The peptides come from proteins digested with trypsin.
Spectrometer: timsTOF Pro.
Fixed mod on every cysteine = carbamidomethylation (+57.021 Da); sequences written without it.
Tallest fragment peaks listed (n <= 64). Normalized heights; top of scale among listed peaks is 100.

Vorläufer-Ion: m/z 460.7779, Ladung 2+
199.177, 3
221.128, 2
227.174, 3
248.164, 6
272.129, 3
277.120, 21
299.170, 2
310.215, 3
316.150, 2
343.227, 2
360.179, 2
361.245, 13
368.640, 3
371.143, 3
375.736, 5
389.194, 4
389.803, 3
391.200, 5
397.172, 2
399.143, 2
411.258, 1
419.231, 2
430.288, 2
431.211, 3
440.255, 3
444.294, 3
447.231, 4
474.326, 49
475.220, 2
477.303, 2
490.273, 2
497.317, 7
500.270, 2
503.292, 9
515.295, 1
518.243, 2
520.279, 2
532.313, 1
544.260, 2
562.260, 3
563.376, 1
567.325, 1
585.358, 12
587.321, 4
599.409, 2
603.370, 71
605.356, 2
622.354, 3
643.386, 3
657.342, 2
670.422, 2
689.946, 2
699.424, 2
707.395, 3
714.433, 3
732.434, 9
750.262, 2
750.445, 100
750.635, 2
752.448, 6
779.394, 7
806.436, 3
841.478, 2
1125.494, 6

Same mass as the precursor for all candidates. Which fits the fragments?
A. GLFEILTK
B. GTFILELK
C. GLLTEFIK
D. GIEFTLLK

A, i.e. GLFEILTK. Tally of matched b and y ions: 6 for A, 2 for B, 1 for C and 3 for D.

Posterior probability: 99%
Peak labels: y2 = 248.164, int FE = 277.120, y3 = 361.245, a4 = 419.231, b4 = 447.231, y4 = 474.326, int LFEI = 503.292, y5-H2O = 585.358, y5 = 603.370, y6-H2O = 732.434, y6 = 750.445